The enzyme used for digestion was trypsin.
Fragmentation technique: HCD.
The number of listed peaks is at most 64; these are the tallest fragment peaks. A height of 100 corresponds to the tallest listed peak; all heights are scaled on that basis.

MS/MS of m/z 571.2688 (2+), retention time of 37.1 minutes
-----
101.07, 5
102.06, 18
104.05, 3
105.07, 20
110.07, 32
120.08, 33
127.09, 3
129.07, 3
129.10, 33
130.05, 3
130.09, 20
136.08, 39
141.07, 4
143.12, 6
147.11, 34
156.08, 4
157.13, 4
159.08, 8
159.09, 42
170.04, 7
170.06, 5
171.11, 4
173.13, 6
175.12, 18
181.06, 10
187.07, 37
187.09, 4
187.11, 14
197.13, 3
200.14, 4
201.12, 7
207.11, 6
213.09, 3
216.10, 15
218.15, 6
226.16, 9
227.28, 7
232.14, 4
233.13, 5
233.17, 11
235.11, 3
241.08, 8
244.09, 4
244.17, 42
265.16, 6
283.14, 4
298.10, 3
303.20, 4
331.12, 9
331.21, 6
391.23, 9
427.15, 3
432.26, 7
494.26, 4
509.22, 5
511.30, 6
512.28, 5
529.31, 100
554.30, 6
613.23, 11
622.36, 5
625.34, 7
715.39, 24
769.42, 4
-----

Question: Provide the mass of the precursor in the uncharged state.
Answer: First m/z − 1.00728, then × 2: 1140.523 Da.

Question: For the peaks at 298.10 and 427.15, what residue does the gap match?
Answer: The observed gap, 129.05, agrees with the residue mass of glutamate (E), 129.04.

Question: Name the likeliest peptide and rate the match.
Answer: (pyro)-QEGEWPTGVR (confidence 99%)

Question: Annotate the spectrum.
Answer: 529.31 is y5 | 159.09 is imm W | 715.39 is y6 | 175.12 is y1 | 102.06 is imm E | 613.23 is b5 | 241.08 is b2 | 432.26 is y4 | 511.30 is y5-H2O | 265.16 is y5²⁺ | 331.21 is y3 | 512.28 is y5-NH3 | 101.07 is imm Q | 213.09 is a2 | 427.15 is b4 | 298.10 is b3

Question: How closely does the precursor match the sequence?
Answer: With a calculated m/z of 571.2673, the error comes to +2.7 ppm.

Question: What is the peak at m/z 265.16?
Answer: At m/z 265.16 the ion is y5²⁺, which denotes the last 5 residues (PTGVR), charge 2+.